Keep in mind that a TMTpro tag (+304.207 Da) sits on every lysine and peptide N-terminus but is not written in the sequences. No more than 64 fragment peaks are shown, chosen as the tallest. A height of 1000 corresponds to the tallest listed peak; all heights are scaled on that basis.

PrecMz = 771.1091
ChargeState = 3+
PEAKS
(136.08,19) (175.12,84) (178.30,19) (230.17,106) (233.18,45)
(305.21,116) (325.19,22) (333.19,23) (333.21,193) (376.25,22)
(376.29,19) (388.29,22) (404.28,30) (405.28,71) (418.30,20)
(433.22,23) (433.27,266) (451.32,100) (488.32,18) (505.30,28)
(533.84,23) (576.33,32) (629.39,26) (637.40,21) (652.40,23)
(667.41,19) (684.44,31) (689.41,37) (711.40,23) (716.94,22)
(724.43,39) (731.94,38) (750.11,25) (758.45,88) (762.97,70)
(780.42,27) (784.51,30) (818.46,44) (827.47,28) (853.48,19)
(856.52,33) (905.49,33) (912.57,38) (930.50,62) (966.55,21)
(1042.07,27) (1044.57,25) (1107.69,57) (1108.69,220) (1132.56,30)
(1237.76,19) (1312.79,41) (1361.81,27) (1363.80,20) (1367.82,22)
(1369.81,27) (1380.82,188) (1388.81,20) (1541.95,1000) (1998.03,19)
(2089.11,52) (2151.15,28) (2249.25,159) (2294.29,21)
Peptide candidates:
1) SLKEISDGDVIISGNR - 90%
Chemical formula: C87[13C]14H173N23[15N]4O33
Share of listed intensity explained: 11%
Bond coverage: 6 of 15
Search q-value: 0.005
Protein match: Epidermal growth factor receptor (Egfr, Q01279)
Species: Mus musculus
Neutral mass: 2310.305 Da
Stretches of unproven order: S1-E4, S6-D7, G8-D9, V10-I12, S13-N15
Peak labels:
| m/z | ion |
|---|---|
| 175.12 | y1 |
| 305.21 | intact tag |
| 433.22 | y4 |
| 533.84 | b4++ |
| 758.45 | y7 |
| 818.46 | b10-NH3++ |
| 930.50 | y9 |
| 1132.56 | y11 |

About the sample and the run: The biological material was derived from Mus musculus. The sample: strain: C57BL/6J; genotype: wild type; mixed in run: ages 6, 15, 24 and 30 months. Peptides were generated by digestion with trypsin. Note that the instrument was Orbitrap Fusion Lumos.